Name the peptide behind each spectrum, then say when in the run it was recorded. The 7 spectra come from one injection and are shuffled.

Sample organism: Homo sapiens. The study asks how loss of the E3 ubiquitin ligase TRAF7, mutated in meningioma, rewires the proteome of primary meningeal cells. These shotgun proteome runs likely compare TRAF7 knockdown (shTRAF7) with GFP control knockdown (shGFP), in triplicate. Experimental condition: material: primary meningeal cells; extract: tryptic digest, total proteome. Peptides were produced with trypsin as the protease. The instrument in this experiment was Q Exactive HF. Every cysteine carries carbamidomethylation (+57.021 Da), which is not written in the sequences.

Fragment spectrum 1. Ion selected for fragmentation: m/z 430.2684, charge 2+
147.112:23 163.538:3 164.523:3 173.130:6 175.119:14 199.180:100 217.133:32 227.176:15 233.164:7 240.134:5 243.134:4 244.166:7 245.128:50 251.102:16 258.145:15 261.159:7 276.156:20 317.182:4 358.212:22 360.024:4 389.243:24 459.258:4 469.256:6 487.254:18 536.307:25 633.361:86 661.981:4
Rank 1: LIPFLEK 99%
Labelled peaks:
147.112 23 y1
163.538 3 ?
164.523 3 ?
173.130 6 ?
175.119 14 ?
199.180 100 a2
217.133 32 internal PF-CO
227.176 15 b2
233.164 7 internal FL-CO
240.134 5 ?
243.134 4 internal LE
244.166 7 ?
245.128 50 internal PF
251.102 16 ?
258.145 15 y2-H2O
261.159 7 internal FL
276.156 20 y2
317.182 4 y5++
358.212 22 internal IPF
360.024 4 ?
389.243 24 y3
459.258 4 ?
469.256 6 ?
487.254 18 internal PFLE
536.307 25 y4
633.361 86 y5
661.981 4 ?
Elution time: 103.9 minutes

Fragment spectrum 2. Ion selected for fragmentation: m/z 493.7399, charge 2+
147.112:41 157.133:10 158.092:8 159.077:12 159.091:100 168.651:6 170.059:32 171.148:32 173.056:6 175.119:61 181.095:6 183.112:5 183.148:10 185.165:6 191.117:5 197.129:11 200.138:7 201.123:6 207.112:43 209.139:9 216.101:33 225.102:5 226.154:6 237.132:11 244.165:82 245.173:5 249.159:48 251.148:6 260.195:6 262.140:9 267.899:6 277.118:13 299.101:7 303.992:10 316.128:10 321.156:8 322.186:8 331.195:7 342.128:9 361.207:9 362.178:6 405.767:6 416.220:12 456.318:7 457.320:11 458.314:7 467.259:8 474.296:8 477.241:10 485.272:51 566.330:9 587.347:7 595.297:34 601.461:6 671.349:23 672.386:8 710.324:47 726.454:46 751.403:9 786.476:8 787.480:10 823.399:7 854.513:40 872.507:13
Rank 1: WEWPGSPK 98%
Labelled peaks:
147.112 41 y1
157.133 10 ?
158.092 8 ?
159.077 12 ?
159.091 100 W immonium
168.651 6 ?
170.059 32 ?
171.148 32 ?
173.056 6 ?
175.119 61 ?
181.095 6 ?
183.112 5 ?
183.148 10 ?
185.165 6 ?
191.117 5 ?
197.129 11 ?
200.138 7 ?
201.123 6 ?
207.112 43 ?
209.139 9 ?
216.101 33 ?
225.102 5 ?
226.154 6 y2-H2O
237.132 11 ?
244.165 82 y2
245.173 5 ?
249.159 48 ?
251.148 6 ?
260.195 6 ?
262.140 9 ?
267.899 6 ?
277.118 13 ?
299.101 7 ?
303.992 10 ?
316.128 10 b2
321.156 8 ?
322.186 8 ?
331.195 7 y3
342.128 9 ?
361.207 9 ?
362.178 6 ?
405.767 6 ?
416.220 12 ?
456.318 7 ?
457.320 11 ?
458.314 7 ?
467.259 8 y5-H2O
474.296 8 ?
477.241 10 ?
485.272 51 y5
566.330 9 ?
587.347 7 ?
595.297 34 ?
601.461 6 ?
671.349 23 y6
672.386 8 ?
710.324 47 ?
726.454 46 ?
751.403 9 ?
786.476 8 ?
787.480 10 ?
823.399 7 ?
854.513 40 ?
872.507 13 ?
Elution time: 87.3 minutes

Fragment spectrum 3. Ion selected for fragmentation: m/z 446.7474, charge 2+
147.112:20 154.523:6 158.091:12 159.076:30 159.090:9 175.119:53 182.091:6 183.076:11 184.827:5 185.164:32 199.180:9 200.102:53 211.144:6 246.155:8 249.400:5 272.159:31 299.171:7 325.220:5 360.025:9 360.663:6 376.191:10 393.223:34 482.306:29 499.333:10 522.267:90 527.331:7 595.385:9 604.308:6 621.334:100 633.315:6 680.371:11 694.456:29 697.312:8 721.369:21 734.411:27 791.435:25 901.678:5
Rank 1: TGLVEFAR 99%
Labelled peaks:
147.112 20 ?
154.523 6 ?
158.091 12 y1-NH3
159.076 30 b2
159.090 9 ?
175.119 53 y1
182.091 6 ?
183.076 11 ?
184.827 5 ?
185.164 32 ?
199.180 9 ?
200.102 53 ?
211.144 6 ?
246.155 8 y2
249.400 5 ?
272.159 31 b3
299.171 7 ?
325.220 5 ?
360.025 9 ?
360.663 6 ?
376.191 10 ?
393.223 34 y3
482.306 29 ?
499.333 10 ?
522.267 90 y4
527.331 7 ?
595.385 9 ?
604.308 6 y5-NH3
621.334 100 y5
633.315 6 ?
680.371 11 ?
694.456 29 ?
697.312 8 ?
721.369 21 ?
734.411 27 y6
791.435 25 y7
901.678 5 ?
Elution time: 76.0 minutes

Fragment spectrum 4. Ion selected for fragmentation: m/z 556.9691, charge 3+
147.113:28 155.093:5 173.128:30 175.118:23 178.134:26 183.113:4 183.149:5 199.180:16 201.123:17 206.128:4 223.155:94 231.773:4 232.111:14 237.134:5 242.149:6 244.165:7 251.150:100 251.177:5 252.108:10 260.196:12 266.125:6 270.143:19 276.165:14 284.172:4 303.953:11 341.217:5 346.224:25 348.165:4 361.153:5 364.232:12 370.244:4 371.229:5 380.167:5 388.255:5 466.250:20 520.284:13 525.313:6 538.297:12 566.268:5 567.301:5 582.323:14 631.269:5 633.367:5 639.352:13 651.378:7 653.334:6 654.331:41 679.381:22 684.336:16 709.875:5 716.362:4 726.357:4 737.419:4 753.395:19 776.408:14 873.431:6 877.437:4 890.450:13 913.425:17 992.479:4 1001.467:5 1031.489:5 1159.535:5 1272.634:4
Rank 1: HLISSLQNHNHQLK 99%
Labelled peaks:
147.113 28 y1
155.093 5 ?
173.128 30 internal IS-CO
175.118 23 ?
178.134 26 ?
183.113 4 internal IS-H2O
183.149 5 ?
199.180 16 ?
201.123 17 internal IS
206.128 4 ?
223.155 94 a2
231.773 4 ?
232.111 14 ?
237.134 5 ?
242.149 6 internal LQ
244.165 7 ?
251.150 100 b2
251.177 5 ?
252.108 10 internal NH
260.196 12 y2
266.125 6 internal HQ
270.143 19 ?
276.165 14 ?
284.172 4 ?
303.953 11 ?
341.217 5 ?
346.224 25 b3-H2O
348.165 4 ?
361.153 5 ?
364.232 12 b3
370.244 4 y3-H2O
371.229 5 y3-NH3
380.167 5 internal QNH
388.255 5 y3
466.250 20 ?
520.284 13 b5-H2O
525.313 6 y4
538.297 12 b5
566.268 5 ?
567.301 5 ?
582.323 14 ?
631.269 5 ?
633.367 5 b6-H2O
639.352 13 y5
651.378 7 b6
653.334 6 y11++
654.331 41 ?
679.381 22 ?
684.336 16 ?
709.875 5 y12++
716.362 4 ?
726.357 4 ?
737.419 4 ?
753.395 19 ?
776.408 14 y6
873.431 6 y7-NH3
877.437 4 ?
890.450 13 y7
913.425 17 ?
992.479 4 ?
1001.467 5 ?
1031.489 5 ?
1159.535 5 ?
1272.634 4 ?
Elution time: 45.5 minutes

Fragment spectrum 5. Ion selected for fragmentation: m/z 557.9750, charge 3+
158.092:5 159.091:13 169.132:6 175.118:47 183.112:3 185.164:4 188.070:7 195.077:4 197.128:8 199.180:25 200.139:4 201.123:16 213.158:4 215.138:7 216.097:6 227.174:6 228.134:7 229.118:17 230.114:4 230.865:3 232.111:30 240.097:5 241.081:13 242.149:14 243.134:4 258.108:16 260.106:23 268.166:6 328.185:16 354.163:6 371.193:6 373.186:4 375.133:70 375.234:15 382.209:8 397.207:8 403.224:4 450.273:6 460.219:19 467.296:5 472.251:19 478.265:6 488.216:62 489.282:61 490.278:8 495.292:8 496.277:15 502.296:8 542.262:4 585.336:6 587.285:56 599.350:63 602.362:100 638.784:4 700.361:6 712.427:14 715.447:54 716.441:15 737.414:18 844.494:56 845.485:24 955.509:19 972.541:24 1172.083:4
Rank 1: CVDLVIQELINTVR 99%
Labelled peaks:
158.092 5 y1-NH3
159.091 13 ?
169.132 6 ?
175.118 47 y1
183.112 3 internal TV-H2O
185.164 4 internal LV-CO
188.070 7 ?
195.077 4 ?
197.128 8 ?
199.180 25 internal LI-CO
200.139 4 internal IN-CO
201.123 16 internal TV
213.158 4 internal LV
215.138 7 internal EL-CO
216.097 6 internal NT
227.174 6 internal LI
228.134 7 internal IN
229.118 17 internal DL
230.114 4 internal QE-CO
230.865 3 ?
232.111 30 a2
240.097 5 internal QE-H2O
241.081 13 ?
242.149 14 internal IQ
243.134 4 internal EL
258.108 16 internal QE
260.106 23 b2
268.166 6 ?
328.185 16 internal VDL
354.163 6 ?
371.193 6 internal IQE
373.186 4 ?
375.133 70 b3
375.234 15 y3
382.209 8 ?
397.207 8 ?
403.224 4 ?
450.273 6 ?
460.219 19 a4
467.296 5 ?
472.251 19 y4-NH3
478.265 6 y8-NH3++
488.216 62 b4
489.282 61 y4
490.278 8 ?
495.292 8 ?
496.277 15 ?
502.296 8 ?
542.262 4 ?
585.336 6 y5-NH3
587.285 56 b5
599.350 63 ?
602.362 100 y5
638.784 4 ?
700.361 6 b6
712.427 14 ?
715.447 54 y6
716.441 15 ?
737.414 18 ?
844.494 56 y7
845.485 24 ?
955.509 19 y8-NH3
972.541 24 y8
1172.083 4 ?
Elution time: 137.3 minutes

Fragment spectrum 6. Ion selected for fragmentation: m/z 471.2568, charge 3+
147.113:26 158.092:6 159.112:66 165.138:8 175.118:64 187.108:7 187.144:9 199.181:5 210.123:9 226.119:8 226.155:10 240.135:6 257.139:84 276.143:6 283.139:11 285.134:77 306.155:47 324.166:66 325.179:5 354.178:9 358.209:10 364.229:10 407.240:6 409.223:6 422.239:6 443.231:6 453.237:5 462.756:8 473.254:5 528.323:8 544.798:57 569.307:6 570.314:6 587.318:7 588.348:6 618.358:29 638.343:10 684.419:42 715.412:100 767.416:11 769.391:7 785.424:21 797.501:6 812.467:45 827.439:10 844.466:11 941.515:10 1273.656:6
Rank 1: SVHFPGQAVGTRR 99%
Labelled peaks:
147.113 26 ?
158.092 6 y1-NH3
159.112 66 a2
165.138 8 ?
175.118 64 y1
187.108 7 b2
187.144 9 ?
199.181 5 ?
210.123 9 ?
226.119 8 ?
226.155 10 ?
240.135 6 ?
257.139 84 ?
276.143 6 ?
283.139 11 internal PGQ
285.134 77 ?
306.155 47 b3-H2O
324.166 66 b3
325.179 5 ?
354.178 9 internal PGQA
358.209 10 ?
364.229 10 ?
407.240 6 ?
409.223 6 y11+++
422.239 6 ?
443.231 6 ?
453.237 5 b9-H2O++
462.756 8 y9-NH3++
473.254 5 ?
528.323 8 ?
544.798 57 y10++
569.307 6 ?
570.314 6 ?
587.318 7 ?
588.348 6 y5
618.358 29 ?
638.343 10 ?
684.419 42 ?
715.412 100 ?
767.416 11 ?
769.391 7 ?
785.424 21 ?
797.501 6 ?
812.467 45 ?
827.439 10 y8-NH3
844.466 11 y8
941.515 10 y9
1273.656 6 ?
Elution time: 50.4 minutes

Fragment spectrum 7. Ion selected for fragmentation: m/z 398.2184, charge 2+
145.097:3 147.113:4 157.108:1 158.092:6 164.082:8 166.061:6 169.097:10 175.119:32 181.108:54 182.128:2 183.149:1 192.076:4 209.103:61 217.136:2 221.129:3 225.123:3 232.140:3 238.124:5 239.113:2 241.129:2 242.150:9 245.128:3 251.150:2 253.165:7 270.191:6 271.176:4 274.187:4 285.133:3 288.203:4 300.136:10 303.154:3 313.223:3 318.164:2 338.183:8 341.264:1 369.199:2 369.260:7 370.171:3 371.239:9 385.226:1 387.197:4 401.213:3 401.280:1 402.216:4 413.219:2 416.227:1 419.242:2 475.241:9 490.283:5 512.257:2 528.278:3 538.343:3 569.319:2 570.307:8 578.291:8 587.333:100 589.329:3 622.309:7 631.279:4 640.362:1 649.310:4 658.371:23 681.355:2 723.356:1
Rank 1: HAPAMLR 99%
Labelled peaks:
145.097 3 ?
147.113 4 ?
157.108 1 y1-H2O
158.092 6 y1-NH3
164.082 8 ?
166.061 6 ?
169.097 10 internal AP
175.119 32 y1
181.108 54 a2
182.128 2 ?
183.149 1 ?
192.076 4 ?
209.103 61 b2
217.136 2 ?
221.129 3 ?
225.123 3 ?
232.140 3 ?
238.124 5 ?
239.113 2 ?
241.129 2 ?
242.150 9 ?
245.128 3 ?
251.150 2 ?
253.165 7 ?
270.191 6 y2-H2O
271.176 4 y2-NH3
274.187 4 ?
285.133 3 ?
288.203 4 y2
300.136 10 internal PAM
303.154 3 ?
313.223 3 ?
318.164 2 ?
338.183 8 ?
341.264 1 ?
369.199 2 ?
369.260 7 ?
370.171 3 ?
371.239 9 ?
385.226 1 ?
387.197 4 ?
401.213 3 ?
401.280 1 ?
402.216 4 y3-NH3
413.219 2 internal PAML
416.227 1 ?
419.242 2 y3
475.241 9 ?
490.283 5 y4
512.257 2 ?
528.278 3 ?
538.343 3 ?
569.319 2 ?
570.307 8 y5-NH3
578.291 8 ?
587.333 100 y5
589.329 3 ?
622.309 7 ?
631.279 4 ?
640.362 1 ?
649.310 4 ?
658.371 23 y6
681.355 2 ?
723.356 1 ?
Elution time: 38.5 minutes